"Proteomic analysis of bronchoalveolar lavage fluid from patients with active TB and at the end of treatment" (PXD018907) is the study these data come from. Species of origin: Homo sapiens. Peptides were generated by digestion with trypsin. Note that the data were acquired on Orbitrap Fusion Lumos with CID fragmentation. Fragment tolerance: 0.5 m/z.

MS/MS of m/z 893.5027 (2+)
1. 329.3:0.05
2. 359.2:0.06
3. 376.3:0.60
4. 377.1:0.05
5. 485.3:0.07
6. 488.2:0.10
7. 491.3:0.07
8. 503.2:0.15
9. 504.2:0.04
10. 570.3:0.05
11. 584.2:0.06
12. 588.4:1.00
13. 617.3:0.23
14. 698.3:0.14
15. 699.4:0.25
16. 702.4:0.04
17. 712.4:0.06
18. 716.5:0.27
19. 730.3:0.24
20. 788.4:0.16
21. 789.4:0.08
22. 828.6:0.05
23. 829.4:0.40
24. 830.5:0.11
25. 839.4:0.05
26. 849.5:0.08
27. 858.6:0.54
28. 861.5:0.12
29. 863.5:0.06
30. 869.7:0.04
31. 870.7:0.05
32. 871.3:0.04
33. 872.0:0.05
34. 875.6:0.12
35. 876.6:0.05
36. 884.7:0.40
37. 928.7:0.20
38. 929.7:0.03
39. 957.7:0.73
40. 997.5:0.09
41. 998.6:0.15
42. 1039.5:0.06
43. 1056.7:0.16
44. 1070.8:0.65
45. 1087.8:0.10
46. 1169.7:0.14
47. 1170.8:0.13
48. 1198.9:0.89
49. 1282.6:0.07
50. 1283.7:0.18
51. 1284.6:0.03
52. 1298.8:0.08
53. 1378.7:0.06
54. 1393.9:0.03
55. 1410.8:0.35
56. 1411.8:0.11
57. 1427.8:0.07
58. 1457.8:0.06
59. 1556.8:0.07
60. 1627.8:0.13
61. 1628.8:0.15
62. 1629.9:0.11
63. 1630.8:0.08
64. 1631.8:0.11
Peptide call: [TMT6plex]-EEELQVIQPDK[TMT6plex] 99%
Chemical formula: C73[13C]8H134N16[15N]2O26 | Calculated monoisotopic mass: 1784.9926 Da | Precursor mass error: -1.0 ppm | Explained intensity: 75% | Cleavages seen: 10 of 10 | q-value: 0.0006 | Neutral mass: 1784.991 Da | Cleavage: one end was not made by the enzyme
Fragment annotation: y1 = 376.3; y1 M+1 = 377.1; b2 = 488.2; y2 = 491.3; y3-H2O = 570.3; y3 = 588.4; b3 = 617.3; y4-H2O = 698.3; y4-NH3 = 699.4; a4 = 702.4; b4-H2O = 712.4; y4 = 716.5; b4 = 730.3; y5 = 829.4; y5 M+1 = 830.5; b5 = 858.6; precursor-H2O 2+ = 884.7; y6 = 928.7; y6 M+1 = 929.7; b6 = 957.7; y7-NH3 = 1039.5; y7 = 1056.7; b7 = 1070.8; y8 = 1169.7; y8 M+1 = 1170.8; b8 = 1198.9; y9 = 1298.8; b10-NH3 = 1393.9; b10 = 1410.8; b10 M+1 = 1411.8; y10 = 1427.8